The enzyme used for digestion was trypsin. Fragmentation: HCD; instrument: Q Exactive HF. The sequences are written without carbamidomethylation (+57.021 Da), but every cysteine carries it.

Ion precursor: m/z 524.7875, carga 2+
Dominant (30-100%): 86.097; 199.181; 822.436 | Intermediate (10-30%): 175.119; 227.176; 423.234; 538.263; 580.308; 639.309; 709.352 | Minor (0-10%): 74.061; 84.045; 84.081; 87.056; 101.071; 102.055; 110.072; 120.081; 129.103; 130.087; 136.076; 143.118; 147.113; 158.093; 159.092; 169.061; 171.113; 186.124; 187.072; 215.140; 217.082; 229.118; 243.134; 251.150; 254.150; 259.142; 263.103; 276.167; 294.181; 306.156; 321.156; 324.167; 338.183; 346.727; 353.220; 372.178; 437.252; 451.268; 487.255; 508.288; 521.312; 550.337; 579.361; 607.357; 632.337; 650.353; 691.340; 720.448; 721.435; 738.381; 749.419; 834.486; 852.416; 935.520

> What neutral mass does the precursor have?
By the relation M = (m/z − 1.00728) × 2, M is 1047.560 Da.

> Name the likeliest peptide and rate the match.
EGIVENLFK
Estimated probability: 99%

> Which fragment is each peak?
84.045 → imm(E-H2O)
84.081 → imm(K-NH3)
86.097 → imm(L/I)
87.056 → imm(N)
102.055 → a(1)
120.081 → imm(F)
129.103 → y(1)-H2O
130.087 → y(1)-NH3
147.113 → y(1)
169.061 → b(2)-H2O
187.072 → b(2)
294.181 → y(2)
521.312 → y(4)
632.337 → y(5)-H2O
650.353 → y(5)
749.419 → y(6)